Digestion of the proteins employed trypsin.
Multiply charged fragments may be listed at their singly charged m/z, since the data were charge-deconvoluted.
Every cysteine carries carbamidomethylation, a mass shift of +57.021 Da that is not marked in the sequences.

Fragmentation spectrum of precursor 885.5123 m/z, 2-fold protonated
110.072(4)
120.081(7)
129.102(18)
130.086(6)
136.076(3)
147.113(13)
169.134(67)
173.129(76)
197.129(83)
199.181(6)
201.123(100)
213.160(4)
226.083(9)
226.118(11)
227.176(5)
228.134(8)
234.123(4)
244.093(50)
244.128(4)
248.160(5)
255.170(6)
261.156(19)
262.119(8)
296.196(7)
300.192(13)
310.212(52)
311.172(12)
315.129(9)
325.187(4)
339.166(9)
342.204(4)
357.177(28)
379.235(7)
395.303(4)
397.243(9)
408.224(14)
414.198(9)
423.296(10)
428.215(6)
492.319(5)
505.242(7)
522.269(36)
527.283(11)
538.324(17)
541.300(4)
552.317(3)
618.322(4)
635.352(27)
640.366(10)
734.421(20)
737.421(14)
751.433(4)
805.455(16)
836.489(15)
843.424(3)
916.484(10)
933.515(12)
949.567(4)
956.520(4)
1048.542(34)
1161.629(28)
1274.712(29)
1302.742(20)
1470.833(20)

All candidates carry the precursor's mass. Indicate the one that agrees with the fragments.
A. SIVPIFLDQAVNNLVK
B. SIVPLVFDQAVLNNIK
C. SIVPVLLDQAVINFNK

Choice C, SIVPVLLDQAVINFNK.

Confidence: 99%
Explained peaks: 201.12 = b_2, 197.13 = internal VP, 173.13 = a_2, 169.13 = internal VP-CO, 310.21 = internal IVP, 244.09 = internal DQ, 522.27 = y_4, 1048.54 = y_9, 1274.71 = y_11, 357.18 = internal LDQ, 1161.63 = y_10, 635.35 = y_5, 1470.83 = y_13, 734.42 = y_6, 261.16 = y_2, 129.10 = y_1-H2O, 538.32 = internal PVLLD, 805.46 = y_7, 408.22 = y_3, 147.11 = y_1, 300.19 = b_3, 933.52 = y_8, 423.30 = internal PVLL, 916.48 = y_8-NH3, 414.20 = internal DQAV, 315.13 = internal DQA, 397.24 = b_4, 228.13 = internal IN, 262.12 = internal NF, 296.20 = internal VPV, 505.24 = y_4-NH3, 379.24 = b_4-H2O, 120.08 = imm. F, 428.22 = internal LDQA, 130.09 = y_1-NH3, 199.18 = internal LL-CO, 227.18 = internal LL, 244.13 = y_2-NH3, 342.20 = internal LLD, 234.12 = internal NF-CO, 618.32 = y_5-NH3, 213.16 = internal IV